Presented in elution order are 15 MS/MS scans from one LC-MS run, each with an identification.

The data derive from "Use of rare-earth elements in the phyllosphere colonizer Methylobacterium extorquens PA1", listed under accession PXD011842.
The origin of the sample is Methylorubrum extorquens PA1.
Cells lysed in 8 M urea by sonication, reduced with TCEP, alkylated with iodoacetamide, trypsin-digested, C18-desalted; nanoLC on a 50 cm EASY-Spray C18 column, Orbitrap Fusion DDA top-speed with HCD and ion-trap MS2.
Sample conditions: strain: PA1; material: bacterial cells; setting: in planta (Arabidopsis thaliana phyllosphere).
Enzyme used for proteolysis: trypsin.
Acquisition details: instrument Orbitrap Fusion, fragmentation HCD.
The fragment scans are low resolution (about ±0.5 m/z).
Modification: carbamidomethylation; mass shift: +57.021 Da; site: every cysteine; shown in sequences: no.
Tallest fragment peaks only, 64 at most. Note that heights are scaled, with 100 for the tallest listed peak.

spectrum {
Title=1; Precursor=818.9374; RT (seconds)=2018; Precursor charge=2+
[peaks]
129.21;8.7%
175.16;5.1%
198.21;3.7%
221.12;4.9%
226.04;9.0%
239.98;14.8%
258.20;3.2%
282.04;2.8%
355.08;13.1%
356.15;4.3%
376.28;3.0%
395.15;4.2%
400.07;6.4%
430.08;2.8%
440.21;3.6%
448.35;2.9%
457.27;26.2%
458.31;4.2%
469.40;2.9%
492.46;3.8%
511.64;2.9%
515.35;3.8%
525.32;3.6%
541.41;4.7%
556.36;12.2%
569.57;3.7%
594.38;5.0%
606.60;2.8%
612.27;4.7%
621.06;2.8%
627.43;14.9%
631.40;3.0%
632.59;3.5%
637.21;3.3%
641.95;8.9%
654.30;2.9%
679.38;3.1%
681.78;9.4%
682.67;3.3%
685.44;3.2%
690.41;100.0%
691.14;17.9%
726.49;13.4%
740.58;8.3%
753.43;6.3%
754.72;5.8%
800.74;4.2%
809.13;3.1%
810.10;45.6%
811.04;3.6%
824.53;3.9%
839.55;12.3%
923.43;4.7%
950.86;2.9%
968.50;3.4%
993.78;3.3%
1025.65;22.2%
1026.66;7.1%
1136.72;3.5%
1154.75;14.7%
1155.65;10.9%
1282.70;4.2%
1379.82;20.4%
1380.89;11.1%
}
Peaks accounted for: {"175.16": "y1 +R", "457.27": "y5", "556.36": "y6 +V", "627.43": "y7 +A", "726.49": "y8 +V", "839.55": "y9 +I", "968.50": "y10 +E", "1025.65": "y11 +G", "1154.75": "y12 +E", "1282.70": "y13 +Q", "641.95": "y13++", "1379.82": "y14 +P", "690.41": "y14++", "258.20": "b2 +EK", "612.27": "b5 +PQE", "440.21": "y5-NH3", "1136.72": "y12-H2O", "594.38": "b5-H2O", "810.10": "parent-H2O++", "458.31": "y5 M+1", "1026.66": "y11 M+1", "1155.65": "y12 M+1", "1380.89": "y14 M+1"}
Ranked matches:
#1 EKPQEGEIVAVGPGAR (near certain, 99%)
Mods: none; Bond coverage: 11 of 15; Stretches of unproven order: E1-K2, G12-A15

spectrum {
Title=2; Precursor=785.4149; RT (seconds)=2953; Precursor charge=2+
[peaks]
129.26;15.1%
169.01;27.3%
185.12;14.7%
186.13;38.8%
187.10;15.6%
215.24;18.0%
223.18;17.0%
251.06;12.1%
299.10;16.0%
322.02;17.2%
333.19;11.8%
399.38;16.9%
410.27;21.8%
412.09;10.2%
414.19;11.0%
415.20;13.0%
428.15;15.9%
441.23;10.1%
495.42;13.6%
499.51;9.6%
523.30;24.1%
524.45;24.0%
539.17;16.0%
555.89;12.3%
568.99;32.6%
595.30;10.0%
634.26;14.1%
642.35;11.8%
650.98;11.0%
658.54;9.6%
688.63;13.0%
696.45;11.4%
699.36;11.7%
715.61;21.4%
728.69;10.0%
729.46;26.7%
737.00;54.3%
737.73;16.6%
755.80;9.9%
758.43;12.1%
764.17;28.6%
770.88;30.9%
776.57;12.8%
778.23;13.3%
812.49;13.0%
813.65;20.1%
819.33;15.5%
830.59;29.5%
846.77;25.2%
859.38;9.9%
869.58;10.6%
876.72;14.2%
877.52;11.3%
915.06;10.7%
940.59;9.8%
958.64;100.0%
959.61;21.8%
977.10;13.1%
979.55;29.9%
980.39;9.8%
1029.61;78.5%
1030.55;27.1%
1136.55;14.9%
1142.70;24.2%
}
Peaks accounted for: {"415.20": "y4", "642.35": "y6 +AR", "729.46": "y7 +S", "830.59": "y8 +T", "958.64": "y10 +GA", "1029.61": "y11 +A", "1142.70": "y12 +L", "428.15": "b4", "812.49": "y8-H2O", "940.59": "y10-H2O", "410.27": "b4-H2O", "523.30": "b5-H2O", "595.30": "b6-NH3", "215.24": "a2", "776.57": "parent-H2O++", "959.61": "y10 M+1", "1030.55": "y11 M+1"}
Ranked matches:
#1 EIGQLAGATSARPEVA (very likely, 90%)
Mods: none; Bond coverage: 7 of 15; Source protein: Protein-tyrosine phosphatase, low molecular weight (Mchl_1047, B7KNK6); Stretches of unproven order: E1-Q4, G7-A8, A11-R12, P13-A16

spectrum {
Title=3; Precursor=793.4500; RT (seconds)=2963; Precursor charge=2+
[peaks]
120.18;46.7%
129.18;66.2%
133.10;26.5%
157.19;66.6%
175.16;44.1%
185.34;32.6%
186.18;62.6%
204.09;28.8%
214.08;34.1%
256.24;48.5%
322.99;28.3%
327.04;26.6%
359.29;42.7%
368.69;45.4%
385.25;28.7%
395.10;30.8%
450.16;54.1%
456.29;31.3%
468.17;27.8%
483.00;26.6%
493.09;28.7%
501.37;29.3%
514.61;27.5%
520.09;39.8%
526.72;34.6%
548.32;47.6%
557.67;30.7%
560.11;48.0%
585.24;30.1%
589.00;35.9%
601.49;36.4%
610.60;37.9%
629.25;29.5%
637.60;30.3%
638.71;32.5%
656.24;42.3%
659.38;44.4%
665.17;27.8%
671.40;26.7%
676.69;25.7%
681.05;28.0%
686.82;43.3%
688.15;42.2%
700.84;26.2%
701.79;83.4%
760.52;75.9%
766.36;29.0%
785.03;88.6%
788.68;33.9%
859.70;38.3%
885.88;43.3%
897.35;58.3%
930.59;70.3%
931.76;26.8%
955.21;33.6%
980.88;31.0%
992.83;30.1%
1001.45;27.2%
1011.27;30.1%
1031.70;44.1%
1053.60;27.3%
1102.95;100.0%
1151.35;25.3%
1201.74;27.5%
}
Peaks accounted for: {"175.16": "y1 +R", "359.29": "y3 +LA", "659.38": "y6 +KGD", "760.52": "y7 +T", "859.70": "y8 +V", "930.59": "y9 +A", "1031.70": "y10 +T", "1201.74": "y12 +VA", "601.49": "y12++", "256.24": "b3 +AIA", "385.25": "b4 +E", "157.19": "a2", "931.76": "y9 M+1"}
Ranked matches:
#1 AIAEVATAVTKGDLAR (near certain, 99%)
Mods: none; Bond coverage: 9 of 15; Stretches of unproven order: A1-A3, V5-A6, K11-D13, L14-A15

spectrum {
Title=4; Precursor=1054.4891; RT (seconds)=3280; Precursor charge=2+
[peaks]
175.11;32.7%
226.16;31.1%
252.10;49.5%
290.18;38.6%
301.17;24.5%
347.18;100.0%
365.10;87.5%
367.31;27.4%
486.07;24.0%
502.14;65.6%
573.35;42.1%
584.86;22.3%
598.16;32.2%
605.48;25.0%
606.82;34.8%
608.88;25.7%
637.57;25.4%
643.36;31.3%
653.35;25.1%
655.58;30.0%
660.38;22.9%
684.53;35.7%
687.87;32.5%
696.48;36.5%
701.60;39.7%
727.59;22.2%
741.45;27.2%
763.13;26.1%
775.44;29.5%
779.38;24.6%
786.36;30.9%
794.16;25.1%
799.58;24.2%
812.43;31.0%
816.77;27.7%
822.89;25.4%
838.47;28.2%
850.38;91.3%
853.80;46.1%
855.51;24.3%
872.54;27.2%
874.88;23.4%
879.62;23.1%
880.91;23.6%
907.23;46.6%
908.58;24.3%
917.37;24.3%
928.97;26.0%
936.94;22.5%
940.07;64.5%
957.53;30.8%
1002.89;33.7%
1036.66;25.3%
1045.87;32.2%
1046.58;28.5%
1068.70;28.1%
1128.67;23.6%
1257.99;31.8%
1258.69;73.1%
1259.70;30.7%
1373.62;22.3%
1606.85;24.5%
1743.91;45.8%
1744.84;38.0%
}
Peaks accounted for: {"175.11": "y1 +R", "290.18": "y2 +D", "502.14": "y4 +PD", "573.35": "y5 +A", "1258.69": "y11", "1373.62": "y12 +D", "1743.91": "y16", "872.54": "y16++", "928.97": "y17++ +L", "252.10": "b2 +HN", "365.10": "b3 +L", "850.38": "b8", "1606.85": "b15", "347.18": "b3-H2O", "1045.87": "parent-H2O++", "1259.70": "y11 M+1", "1744.84": "y16 M+1"}
Ranked matches:
#1 HNLPSGEDPEQFALAPDDR (very likely, 90%)
Mods: none; Bond coverage: 8 of 18; Stretches of unproven order: H1-N2, P4-E7, P9-L14, P16-D17

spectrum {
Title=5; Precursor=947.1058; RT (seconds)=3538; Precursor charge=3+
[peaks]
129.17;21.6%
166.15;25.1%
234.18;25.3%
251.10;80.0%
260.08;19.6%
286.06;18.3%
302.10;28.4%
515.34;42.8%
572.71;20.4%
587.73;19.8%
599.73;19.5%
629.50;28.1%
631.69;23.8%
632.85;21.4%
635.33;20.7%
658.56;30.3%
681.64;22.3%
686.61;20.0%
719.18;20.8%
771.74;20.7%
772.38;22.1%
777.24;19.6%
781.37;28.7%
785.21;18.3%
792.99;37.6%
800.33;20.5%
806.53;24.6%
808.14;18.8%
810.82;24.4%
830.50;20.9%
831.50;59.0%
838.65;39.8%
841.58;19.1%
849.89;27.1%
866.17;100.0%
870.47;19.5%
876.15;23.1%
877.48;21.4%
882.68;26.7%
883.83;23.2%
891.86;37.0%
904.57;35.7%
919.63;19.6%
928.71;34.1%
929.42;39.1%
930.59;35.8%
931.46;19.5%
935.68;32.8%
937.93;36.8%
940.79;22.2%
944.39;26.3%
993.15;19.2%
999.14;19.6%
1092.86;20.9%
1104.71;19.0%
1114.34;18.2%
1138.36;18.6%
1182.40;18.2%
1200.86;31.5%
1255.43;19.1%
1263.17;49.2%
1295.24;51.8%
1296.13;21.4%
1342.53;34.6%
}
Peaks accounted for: {"792.99": "y14++", "1182.40": "y20++", "831.50": "y21+++ +E", "1295.24": "y22++ +P", "251.10": "b2 +IH", "1255.43": "b10", "1342.53": "b11 +S", "129.17": "y1-H2O", "841.58": "y15-H2O++", "629.50": "y5 or y16+++"}
Ranked matches:
#1 IHPEQGEYWDSPSSTM[Oxidation]VHLYGYVK (very likely, 90%)
Mods: oxidation on M16; Bond coverage: 5 of 23; Stretches of unproven order: I1-H2, Q5-D10, P12-K24

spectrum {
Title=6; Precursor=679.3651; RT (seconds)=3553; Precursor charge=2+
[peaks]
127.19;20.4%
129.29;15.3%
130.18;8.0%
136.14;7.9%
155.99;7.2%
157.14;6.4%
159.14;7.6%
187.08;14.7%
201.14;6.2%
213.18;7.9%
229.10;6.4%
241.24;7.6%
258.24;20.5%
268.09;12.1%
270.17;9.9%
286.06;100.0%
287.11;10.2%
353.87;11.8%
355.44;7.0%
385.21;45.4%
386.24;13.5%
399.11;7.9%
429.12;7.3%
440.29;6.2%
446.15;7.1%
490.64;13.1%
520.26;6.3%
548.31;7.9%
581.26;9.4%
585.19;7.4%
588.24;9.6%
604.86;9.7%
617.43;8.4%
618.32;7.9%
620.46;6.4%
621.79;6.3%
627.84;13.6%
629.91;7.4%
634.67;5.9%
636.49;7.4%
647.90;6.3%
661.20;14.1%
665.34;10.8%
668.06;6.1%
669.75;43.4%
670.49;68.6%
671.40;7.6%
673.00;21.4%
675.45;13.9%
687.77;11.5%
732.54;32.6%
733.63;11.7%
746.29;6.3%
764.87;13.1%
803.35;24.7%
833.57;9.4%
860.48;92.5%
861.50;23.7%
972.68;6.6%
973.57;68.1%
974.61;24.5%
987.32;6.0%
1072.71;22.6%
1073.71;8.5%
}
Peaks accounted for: {"675.45": "y6", "732.54": "y7 +G", "803.35": "y8 +A", "860.48": "y9 +G", "973.57": "y10 +L", "1072.71": "y11 +V", "629.91": "y12++ +W", "286.06": "b2 +VW", "385.21": "b3 +V", "268.09": "b2-H2O", "665.34": "b7-H2O", "258.24": "a2", "670.49": "parent-H2O++", "159.14": "immonium W", "386.24": "b3 M+1", "733.63": "y7 M+1", "861.50": "y9 M+1", "974.61": "y10 M+1", "1073.71": "y11 M+1"}
Ranked matches:
#1 VWVLGAGNAVESR (near certain, 99%)
Mods: none; Bond coverage: 7 of 12; Stretches of unproven order: N8-R13

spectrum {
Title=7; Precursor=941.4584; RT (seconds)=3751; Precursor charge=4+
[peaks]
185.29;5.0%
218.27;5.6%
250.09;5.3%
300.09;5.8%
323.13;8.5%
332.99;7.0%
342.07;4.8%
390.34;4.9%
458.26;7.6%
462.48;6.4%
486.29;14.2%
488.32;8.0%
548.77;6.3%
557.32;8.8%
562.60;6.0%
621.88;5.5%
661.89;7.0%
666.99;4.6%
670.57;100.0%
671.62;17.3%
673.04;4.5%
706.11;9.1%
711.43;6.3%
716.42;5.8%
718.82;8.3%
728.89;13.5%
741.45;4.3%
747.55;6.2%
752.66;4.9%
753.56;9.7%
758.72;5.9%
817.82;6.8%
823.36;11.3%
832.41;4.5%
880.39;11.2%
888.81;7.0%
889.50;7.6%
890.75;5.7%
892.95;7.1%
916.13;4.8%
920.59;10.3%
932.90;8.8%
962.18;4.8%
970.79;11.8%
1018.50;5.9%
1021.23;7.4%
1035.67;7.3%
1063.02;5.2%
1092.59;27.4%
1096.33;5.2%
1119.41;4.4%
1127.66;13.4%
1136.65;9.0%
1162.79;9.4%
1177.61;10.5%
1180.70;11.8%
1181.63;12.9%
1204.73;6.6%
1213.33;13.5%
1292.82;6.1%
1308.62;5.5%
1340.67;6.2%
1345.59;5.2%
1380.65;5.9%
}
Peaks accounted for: {"390.34": "y3 +TNR", "323.13": "y6++ +ALA", "920.59": "y8 +FQ", "621.88": "y12++", "670.57": "y13++ +P", "706.11": "y14++ +A", "1018.50": "b9", "718.82": "b13++", "970.79": "b17++", "557.32": "y5-NH3", "832.41": "b7-H2O", "185.29": "a2", "1127.66": "b20++ or y11-H2O"}
Ranked matches:
#1 VITHENRPATSDNPEDYQDAVAPPGAPFQALATNR (very likely, 90%)
Mods: none; Bond coverage: 9 of 34; Stretches of unproven order: V1-A9, T10-N13, P14-Y17, Q18-V21, P24-P27, F28-Q29, A30-A32, T33-R35

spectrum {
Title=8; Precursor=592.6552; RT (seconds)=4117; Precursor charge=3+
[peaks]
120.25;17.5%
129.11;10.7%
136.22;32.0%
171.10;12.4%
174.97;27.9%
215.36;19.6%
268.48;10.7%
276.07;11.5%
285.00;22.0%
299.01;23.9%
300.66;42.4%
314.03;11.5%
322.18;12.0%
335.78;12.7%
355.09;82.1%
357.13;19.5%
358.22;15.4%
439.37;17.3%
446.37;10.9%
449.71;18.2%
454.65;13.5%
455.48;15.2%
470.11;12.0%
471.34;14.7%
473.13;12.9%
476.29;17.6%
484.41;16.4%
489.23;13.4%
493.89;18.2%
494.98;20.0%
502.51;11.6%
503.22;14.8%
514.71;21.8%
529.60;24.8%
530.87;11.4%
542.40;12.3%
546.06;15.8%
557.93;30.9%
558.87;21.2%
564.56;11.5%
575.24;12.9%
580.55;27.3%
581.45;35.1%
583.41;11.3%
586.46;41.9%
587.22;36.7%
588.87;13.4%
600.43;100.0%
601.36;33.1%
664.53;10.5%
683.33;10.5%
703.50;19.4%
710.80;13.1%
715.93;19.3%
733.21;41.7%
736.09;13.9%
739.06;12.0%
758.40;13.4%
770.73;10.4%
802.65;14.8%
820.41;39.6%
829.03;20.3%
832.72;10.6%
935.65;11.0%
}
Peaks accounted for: {"174.97": "y1 +R", "276.07": "y2 +T", "446.37": "y4 +AV", "503.22": "y5 +G", "600.43": "y6 +P", "300.66": "y6++", "820.41": "y8 +GY", "546.06": "y11++ +AAQ", "357.13": "b4", "588.87": "b12++", "136.22": "immonium Y", "601.36": "y6 M+1"}
Ranked matches:
#1 AALTVVMAAQGYPGAVTR (very likely, 90%)
Mods: none; Bond coverage: 8 of 17; Source protein: Phosphoribosylamine--glycine ligase (purD, A0AAX3WDQ7); Stretches of unproven order: A1-T4, V5-M7, A8-Q10, G11-Y12, A15-V16

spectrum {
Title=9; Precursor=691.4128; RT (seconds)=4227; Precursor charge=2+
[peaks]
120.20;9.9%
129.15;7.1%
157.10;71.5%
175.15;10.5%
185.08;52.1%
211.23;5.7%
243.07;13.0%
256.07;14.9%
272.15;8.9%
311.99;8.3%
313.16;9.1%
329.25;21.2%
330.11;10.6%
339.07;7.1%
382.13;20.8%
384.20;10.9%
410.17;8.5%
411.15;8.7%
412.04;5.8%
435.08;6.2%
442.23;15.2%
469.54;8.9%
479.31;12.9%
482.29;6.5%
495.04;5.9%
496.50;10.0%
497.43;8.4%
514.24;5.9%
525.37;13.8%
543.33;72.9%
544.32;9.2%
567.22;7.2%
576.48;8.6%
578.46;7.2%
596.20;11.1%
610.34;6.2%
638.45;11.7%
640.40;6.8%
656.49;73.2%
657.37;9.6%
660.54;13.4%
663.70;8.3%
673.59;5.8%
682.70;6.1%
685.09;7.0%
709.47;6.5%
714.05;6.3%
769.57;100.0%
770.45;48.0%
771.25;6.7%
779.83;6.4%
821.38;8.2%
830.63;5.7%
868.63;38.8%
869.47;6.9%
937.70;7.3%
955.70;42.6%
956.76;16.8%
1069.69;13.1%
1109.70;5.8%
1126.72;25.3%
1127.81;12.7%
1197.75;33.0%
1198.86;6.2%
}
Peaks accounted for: {"175.15": "y1 +R", "272.15": "y2 +P", "329.25": "y3 +G", "442.23": "y4 +L", "543.33": "y5 +T", "656.49": "y6 +L", "769.57": "y7 +L", "868.63": "y8 +V", "435.08": "y8++", "955.70": "y9 +S", "1069.69": "y10 +N", "1126.72": "y11 +G", "1197.75": "y12 +A", "185.08": "b2 +AL", "256.07": "b3 +A", "313.16": "b4 +G", "514.24": "b6 +NS", "525.37": "y5-H2O", "638.45": "y6-H2O", "937.70": "y9-H2O", "469.54": "y9-H2O++", "1109.70": "y11-NH3", "410.17": "b5-NH3", "709.47": "b8-NH3", "157.10": "a2", "682.70": "parent-H2O++", "544.32": "y5 M+1", "657.37": "y6 M+1", "770.45": "y7 M+1", "869.47": "y8 M+1", "956.76": "y9 M+1", "1127.81": "y11 M+1", "1198.86": "y12 M+1"}
Ranked matches:
#1 ALAGNSVLLTLGPR (near certain, 99%)
Mods: none; Bond coverage: 12 of 13; Stretches of unproven order: A1-L2

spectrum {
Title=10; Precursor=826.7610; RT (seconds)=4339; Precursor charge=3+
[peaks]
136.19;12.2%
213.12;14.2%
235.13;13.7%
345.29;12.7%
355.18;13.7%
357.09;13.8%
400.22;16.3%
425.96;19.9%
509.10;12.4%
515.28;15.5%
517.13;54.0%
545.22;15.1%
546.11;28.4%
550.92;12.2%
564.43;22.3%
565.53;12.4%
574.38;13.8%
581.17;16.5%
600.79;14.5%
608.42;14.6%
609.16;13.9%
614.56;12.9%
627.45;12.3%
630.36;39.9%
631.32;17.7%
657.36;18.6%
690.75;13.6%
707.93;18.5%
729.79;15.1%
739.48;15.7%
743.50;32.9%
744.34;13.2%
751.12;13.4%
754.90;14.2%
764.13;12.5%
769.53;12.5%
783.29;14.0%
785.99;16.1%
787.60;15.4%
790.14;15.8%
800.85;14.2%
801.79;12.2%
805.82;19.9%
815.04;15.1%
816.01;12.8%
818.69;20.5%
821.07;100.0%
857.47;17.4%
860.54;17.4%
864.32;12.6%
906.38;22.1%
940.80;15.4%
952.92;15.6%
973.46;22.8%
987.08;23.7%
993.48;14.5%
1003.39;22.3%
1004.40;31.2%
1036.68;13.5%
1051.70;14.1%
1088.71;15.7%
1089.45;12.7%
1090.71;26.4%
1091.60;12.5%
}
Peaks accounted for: {"345.29": "y3 +LGR", "517.13": "y5 +GD", "630.36": "y6 +I", "906.38": "y8 +YL", "993.48": "y9 +S", "581.17": "b6", "857.47": "b8 +YI", "1004.40": "y19-H2O++", "743.50": "y7 or b15++", "1090.71": "y10 or y21++", "821.07": "parent-H2O+++", "136.19": "immonium Y", "631.32": "y6 M+1"}
Ranked matches:
#1 KIGPGQYINTGGSDPSYLIGDLGR (very likely, 90%)
Mods: none; Bond coverage: 7 of 23; Stretches of unproven order: K1-Q6, Y7-I8, N9-P15, Y17-L18, G20-D21, L22-R24

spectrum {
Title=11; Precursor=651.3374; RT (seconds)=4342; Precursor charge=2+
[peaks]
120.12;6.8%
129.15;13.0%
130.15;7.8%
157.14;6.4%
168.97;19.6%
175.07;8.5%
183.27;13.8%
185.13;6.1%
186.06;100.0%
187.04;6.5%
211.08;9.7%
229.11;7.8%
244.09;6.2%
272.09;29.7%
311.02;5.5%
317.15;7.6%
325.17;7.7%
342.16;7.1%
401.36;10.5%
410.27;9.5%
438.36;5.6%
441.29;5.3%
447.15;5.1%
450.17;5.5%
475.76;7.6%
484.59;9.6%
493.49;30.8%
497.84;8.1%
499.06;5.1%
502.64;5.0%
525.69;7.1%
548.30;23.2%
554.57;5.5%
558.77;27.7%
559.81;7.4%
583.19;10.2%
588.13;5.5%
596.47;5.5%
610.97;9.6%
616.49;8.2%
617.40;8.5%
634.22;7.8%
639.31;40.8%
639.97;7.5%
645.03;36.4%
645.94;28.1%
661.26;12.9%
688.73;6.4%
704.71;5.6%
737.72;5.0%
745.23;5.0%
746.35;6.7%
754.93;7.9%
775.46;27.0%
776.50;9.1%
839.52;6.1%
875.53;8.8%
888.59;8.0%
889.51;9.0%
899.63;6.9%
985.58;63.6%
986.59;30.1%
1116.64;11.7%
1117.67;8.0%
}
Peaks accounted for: {"175.07": "y1 +R", "272.09": "y2 +P", "401.36": "y3 +E", "548.30": "y4 +F", "661.26": "y5 +I", "775.46": "y6 +N", "888.59": "y7 +L", "985.58": "y8 +P", "493.49": "y8++", "1116.64": "y9 +M", "558.77": "y9++", "186.06": "b2 +GQ", "317.15": "b3 +M", "157.14": "y1-H2O", "168.97": "b2-NH3", "120.12": "immonium F", "776.50": "y6 M+1", "986.59": "y8 M+1", "1117.67": "y9 M+1"}
Ranked matches:
#1 GQMPLNIFEPR (near certain, 99%)
Mods: none; Bond coverage: 9 of 10; Source protein: LON peptidase substrate-binding domain-containing protein (BK022_18675, A0A1S1P367); Stretches of unproven order: G1-Q2

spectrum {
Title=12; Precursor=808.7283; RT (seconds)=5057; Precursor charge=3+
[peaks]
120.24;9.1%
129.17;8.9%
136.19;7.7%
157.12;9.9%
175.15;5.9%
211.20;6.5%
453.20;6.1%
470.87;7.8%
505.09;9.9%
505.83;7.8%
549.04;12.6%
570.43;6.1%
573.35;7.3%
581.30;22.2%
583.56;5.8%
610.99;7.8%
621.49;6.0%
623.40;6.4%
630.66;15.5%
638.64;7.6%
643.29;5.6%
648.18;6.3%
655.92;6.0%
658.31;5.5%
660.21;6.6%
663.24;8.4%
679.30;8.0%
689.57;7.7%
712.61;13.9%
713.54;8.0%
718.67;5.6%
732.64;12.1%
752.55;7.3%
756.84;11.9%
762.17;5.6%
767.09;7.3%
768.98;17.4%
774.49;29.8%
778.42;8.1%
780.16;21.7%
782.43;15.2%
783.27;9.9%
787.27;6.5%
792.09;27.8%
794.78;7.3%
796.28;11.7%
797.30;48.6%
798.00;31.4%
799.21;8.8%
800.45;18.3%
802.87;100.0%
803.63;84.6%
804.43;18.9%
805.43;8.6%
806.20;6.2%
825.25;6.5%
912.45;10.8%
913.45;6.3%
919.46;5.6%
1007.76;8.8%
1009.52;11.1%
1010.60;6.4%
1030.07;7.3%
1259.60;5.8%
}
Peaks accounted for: {"175.15": "y1 +R", "581.30": "y5", "912.45": "y8 +SLM", "1009.52": "y9 +P", "549.04": "y10++ +S", "157.12": "b2 +GV", "800.45": "b16++", "778.42": "y15-H2O++", "655.92": "b13-H2O++", "129.17": "a2", "756.84": "b15++ or y21+++", "802.87": "parent-H2O+++", "120.24": "immonium F", "136.19": "immonium Y", "1010.60": "y9 M+1"}
Ranked matches:
#1 GVPLLYAHAGDSFSPSLMSGFDR (very likely, 90%)
Mods: none; Bond coverage: 7 of 22; Stretches of unproven order: G1-V2, P3-F13, L17-M18, S19-D22

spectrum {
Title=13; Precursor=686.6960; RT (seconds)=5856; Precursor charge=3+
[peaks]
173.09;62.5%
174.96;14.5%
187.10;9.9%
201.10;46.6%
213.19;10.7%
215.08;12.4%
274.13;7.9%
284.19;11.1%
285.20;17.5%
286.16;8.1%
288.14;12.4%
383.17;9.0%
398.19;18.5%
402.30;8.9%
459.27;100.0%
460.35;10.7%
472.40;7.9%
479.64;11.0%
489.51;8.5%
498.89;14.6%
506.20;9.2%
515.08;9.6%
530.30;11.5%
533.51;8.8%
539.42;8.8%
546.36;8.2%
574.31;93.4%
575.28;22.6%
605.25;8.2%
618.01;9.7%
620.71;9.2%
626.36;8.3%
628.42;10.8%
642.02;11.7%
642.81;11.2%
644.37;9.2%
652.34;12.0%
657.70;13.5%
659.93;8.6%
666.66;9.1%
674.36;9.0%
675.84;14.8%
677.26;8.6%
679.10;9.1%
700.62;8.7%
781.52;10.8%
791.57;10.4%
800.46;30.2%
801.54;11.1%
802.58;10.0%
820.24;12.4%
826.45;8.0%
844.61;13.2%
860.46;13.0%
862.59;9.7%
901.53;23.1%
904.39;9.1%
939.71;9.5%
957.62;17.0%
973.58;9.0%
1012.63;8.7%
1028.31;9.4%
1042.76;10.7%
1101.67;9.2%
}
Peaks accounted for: {"274.13": "y2 +VR", "402.30": "y3 +Q", "459.27": "y4 +G", "574.31": "y5 +D", "800.46": "y7 +LL", "901.53": "y8 +T", "1101.67": "y10 +AE", "700.62": "y14++", "201.10": "b2 +TV", "288.14": "b3 +S", "530.30": "b5 +LE", "957.62": "b10", "826.45": "b9-H2O", "791.57": "b16-H2O++", "173.09": "a2", "460.35": "y4 M+1", "575.28": "y5 M+1", "801.54": "y7 M+1"}
Ranked matches:
#1 TVSLEEAGGLAETLLDGQVR (near certain, 99%)
Mods: none; Bond coverage: 11 of 19; Stretches of unproven order: T1-V2, L4-E5, A7-L10, A11-E12, V19-R20

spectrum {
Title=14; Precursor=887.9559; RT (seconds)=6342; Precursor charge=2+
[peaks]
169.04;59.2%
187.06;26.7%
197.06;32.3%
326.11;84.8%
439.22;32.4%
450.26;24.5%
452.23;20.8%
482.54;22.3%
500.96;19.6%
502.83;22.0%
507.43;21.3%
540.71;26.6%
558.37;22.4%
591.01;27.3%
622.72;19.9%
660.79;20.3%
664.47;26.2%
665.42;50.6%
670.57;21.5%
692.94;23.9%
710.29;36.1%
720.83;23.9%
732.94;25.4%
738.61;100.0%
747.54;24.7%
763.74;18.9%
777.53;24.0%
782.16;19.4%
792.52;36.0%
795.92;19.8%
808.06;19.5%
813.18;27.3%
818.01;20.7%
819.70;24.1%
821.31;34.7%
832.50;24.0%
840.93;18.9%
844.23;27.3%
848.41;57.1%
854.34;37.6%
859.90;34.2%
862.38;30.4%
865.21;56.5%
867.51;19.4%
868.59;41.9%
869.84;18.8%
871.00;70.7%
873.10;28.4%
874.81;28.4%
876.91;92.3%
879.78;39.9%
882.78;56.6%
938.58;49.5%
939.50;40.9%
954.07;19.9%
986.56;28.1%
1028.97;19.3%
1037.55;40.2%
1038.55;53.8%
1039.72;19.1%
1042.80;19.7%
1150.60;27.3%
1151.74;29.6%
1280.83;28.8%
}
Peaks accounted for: {"867.51": "y6", "938.58": "y7 +A", "1037.55": "y8 +V", "1150.60": "y9 +I", "187.06": "b2 +EG", "169.04": "b2-H2O", "819.70": "b8-H2O", "738.61": "y5 or b7"}
Ranked matches:
#1 EGLPVEIVAEFETWR (near certain, 99%)
Mods: none; Bond coverage: 5 of 14; Stretches of unproven order: E1-G2, L3-E6, E10-R15

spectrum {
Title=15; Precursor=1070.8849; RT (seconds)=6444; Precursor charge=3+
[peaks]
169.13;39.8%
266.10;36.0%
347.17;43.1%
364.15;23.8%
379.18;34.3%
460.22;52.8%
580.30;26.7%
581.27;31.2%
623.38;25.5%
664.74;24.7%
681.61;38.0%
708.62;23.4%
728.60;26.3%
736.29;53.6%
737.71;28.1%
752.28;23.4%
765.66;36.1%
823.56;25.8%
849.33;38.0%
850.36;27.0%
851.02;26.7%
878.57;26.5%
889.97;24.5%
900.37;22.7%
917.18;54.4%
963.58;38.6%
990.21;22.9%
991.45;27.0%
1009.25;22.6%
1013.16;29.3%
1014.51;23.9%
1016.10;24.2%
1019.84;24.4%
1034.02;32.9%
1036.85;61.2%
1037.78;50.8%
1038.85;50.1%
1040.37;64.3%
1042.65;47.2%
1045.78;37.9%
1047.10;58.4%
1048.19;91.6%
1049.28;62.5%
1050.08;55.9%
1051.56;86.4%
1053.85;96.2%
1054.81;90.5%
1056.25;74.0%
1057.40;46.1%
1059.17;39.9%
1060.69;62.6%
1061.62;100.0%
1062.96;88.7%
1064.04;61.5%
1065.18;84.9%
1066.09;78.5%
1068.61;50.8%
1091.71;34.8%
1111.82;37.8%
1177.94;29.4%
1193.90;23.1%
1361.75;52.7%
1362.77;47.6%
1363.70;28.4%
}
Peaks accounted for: {"347.17": "y3 +AEK", "460.22": "y4 +L", "623.38": "y5 +Y", "736.29": "y6 +L", "849.33": "y7 +L", "1177.94": "y11", "1061.62": "b10", "1361.75": "b14", "681.61": "b14++", "1065.18": "parent-H2O+++", "1362.77": "b14 M+1"}
Ranked matches:
#1 MPAIVDHEPADGGAPVSLFESGAILLYLAEK (very likely, 90%)
Mods: none; Bond coverage: 8 of 30; Stretches of unproven order: M1-A10, D11-A14, P15-E20, S21-I24, A29-K31